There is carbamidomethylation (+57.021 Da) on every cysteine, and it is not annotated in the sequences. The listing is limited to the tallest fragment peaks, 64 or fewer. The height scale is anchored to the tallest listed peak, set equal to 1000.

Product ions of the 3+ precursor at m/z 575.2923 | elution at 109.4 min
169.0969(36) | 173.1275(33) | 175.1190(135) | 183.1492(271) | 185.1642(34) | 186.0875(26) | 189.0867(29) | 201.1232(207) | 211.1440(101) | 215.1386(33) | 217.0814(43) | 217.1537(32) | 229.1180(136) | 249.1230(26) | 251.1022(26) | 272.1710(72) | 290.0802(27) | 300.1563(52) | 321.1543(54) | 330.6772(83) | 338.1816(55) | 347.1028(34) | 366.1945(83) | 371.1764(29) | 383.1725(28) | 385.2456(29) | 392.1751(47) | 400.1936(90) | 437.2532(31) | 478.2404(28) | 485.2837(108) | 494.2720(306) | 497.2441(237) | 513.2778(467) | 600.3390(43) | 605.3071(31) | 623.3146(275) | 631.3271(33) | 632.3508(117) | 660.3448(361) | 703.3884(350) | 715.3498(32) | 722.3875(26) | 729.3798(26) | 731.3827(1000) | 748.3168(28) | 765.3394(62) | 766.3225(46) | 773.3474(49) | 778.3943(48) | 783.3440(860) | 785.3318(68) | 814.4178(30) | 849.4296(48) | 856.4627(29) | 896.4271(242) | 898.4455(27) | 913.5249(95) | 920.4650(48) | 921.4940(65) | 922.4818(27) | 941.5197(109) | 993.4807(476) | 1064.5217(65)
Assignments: {"175.1190": "y1 +R", "338.1816": "y2 +Y", "437.2532": "y3 +V", "494.2720": "y4 +G", "623.3146": "y5 +E", "783.3440": "y6 +C", "392.1751": "y6^2+", "896.4271": "y7 +I", "993.4807": "y8 +P", "497.2441": "y8^2+", "1064.5217": "y9 +A", "400.1936": "b3 +REN", "513.2778": "b4 +I", "660.3448": "b5 +F", "330.6772": "b5^2+", "731.3827": "b6 +A", "366.1945": "b6^2+", "941.5197": "b8 +PI", "321.1543": "y2-NH3", "605.3071": "y5-H2O", "765.3394": "y6-H2O", "766.3225": "y6-NH3", "485.2837": "a4", "632.3508": "a5", "703.3884": "a6", "913.5249": "a8", "169.0969": "int AP", "183.1492": "int PI-CO", "211.1440": "int PI", "290.0802": "int CE", "347.1028": "int CEG", "371.1764": "int PIC"}
First choice: RENIFAPICEGVYR (prob. 99%)
Molecular formula: C76H118N22O22S
Monoisotopic mass: 1722.8512 Da
Precursor mass error: +2.3 ppm
Explained intensity: 81%
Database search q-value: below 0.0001
From protein: Glycerol-3-phosphate dehydrogenase [NAD(P)+] (gpsA, O67555)
Protein positions: 286-299
Residues the ladder does not order: R1-N3

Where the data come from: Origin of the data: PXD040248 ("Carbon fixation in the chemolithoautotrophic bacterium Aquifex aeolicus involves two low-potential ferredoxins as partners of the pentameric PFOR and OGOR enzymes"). The sample was sourced from Aquifex aeolicus. Recorded for this sample: strain: VF5; material: cells; medium: SME mineral medium with thiosulfate under H2/CO2; time: late exponential phase; extract: total protein extract (5% SDS), S-Trap digestion. Proteins were cut into peptides with trypsin. Which instrument and fragmentation? Q Exactive and HCD.